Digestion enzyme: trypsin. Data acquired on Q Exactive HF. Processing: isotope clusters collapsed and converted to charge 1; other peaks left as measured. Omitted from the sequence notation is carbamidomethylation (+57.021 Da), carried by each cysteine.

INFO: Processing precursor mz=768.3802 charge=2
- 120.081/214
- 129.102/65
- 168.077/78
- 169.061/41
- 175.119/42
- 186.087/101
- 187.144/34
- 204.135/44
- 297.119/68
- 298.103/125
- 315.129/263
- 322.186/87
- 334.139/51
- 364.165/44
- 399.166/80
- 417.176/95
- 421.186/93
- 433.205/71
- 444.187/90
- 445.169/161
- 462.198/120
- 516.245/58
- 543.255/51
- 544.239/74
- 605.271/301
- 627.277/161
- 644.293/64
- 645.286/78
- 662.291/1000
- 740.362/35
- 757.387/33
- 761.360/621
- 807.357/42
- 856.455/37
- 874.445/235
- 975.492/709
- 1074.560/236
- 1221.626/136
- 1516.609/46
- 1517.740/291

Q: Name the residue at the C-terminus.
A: The residue is lysine (K).

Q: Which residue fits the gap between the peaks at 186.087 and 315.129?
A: The spacing of 129.042 matches glutamate (E), whose residue mass is 129.043.

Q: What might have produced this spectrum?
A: QGEFVTIVGPSGCGK (prob. 99%)

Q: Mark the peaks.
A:
mz,ion
120.081,imm. F
129.102,y1-H2O
168.077,b2-H2O
169.061,b2-NH3
186.087,b2
204.135,y2
297.119,b3-H2O
298.103,b3-NH3
315.129,b3
334.139,int GEF
364.165,y3
421.186,y4
433.205,int GEFV
444.187,b4-H2O
445.169,b4-NH3
462.198,b4
543.255,b5-H2O
544.239,b5-NH3
605.271,y6
645.286,b6-NH3
662.291,y7
757.387,b7-H2O
761.360,y8
856.455,b8-H2O
874.445,y9
975.492,y10
1074.560,y11
1221.626,y12

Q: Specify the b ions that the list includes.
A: b2, b3 and b4.

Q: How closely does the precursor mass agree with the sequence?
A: The calculated m/z equals 768.3798; accordingly, the error equals +0.6 ppm.